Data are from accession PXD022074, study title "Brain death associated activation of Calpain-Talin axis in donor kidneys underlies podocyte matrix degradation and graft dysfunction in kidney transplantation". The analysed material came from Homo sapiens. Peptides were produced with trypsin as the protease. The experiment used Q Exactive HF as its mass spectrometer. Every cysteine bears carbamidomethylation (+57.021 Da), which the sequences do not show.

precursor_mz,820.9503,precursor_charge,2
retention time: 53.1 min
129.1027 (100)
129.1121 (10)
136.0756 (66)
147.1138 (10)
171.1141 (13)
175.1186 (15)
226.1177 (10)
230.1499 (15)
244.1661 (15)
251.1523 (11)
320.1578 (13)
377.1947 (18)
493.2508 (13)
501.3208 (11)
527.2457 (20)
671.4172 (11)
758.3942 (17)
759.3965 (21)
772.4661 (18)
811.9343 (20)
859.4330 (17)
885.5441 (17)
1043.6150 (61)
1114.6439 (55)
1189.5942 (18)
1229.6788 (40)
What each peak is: Imm-R = 129.1121, int. GL = 171.1141, y1 = 175.1186, int. TK = 230.1499, b5 = 527.2457, y6 = 671.4172, y7 = 772.4661, precursor-H2O 2+ = 811.9343, y8 = 885.5441, y10 = 1043.6150, y11 = 1114.6439, y12 = 1229.6788
Leading candidate: (-17.03)-QATKDAGTITGLNVLR
Probability: 0.99
PTMs: cyclisation to pyroglutamate on the N-terminus
Mass error: -2.0 ppm
Bonds covered: 7 of 15
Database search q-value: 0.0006
Organism: Homo sapiens
Measured neutral mass: 1639.886 Da